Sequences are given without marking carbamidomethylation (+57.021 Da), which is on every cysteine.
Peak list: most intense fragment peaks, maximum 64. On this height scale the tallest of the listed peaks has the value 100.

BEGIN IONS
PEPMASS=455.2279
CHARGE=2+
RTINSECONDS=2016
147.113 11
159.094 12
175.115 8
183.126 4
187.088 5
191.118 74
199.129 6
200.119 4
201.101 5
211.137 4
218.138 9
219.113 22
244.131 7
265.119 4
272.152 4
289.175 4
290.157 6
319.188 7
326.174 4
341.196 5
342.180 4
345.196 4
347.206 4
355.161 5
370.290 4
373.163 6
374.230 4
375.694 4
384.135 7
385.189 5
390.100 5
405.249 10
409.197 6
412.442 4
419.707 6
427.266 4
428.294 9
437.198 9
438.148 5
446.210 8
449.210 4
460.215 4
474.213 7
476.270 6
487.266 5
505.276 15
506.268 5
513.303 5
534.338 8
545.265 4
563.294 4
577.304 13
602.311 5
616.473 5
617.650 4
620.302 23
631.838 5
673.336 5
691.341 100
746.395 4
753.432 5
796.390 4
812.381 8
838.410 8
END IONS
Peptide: AFADWTAK
Match probability: 99%
Mods: none | Molecular formula: C43H60N10O12 | Calculated monoisotopic mass: 908.4392 Da | Intensity explained: 50% | Bonds covered: 5 of 7 | Source protein: Importin-beta N-terminal domain-containing protein (TGME49_222380, A0A125YMQ9) | Position in protein: 402-409 | Species: Toxoplasma gondii | Measured neutral mass: 908.441 Da | Order not fixed by the main ion series: W5-A7
Labelled peaks: 147.11 is y1; 505.28 is y4; 620.30 is y5; 691.34 is y6; 838.41 is y7; 419.71 is y7++; 219.11 is b2; 487.27 is y4-H2O; 673.34 is y6-H2O; 201.10 is b2-H2O; 191.12 is a2; 159.09 is imm(W)

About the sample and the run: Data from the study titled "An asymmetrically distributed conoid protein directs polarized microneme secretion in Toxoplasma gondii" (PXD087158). The sample material stems from Toxoplasma gondii ME49. The sample: extract: streptavidin enrichment of biotinylated proteins, in-gel tryptic digest. The proteins had been digested by trypsin.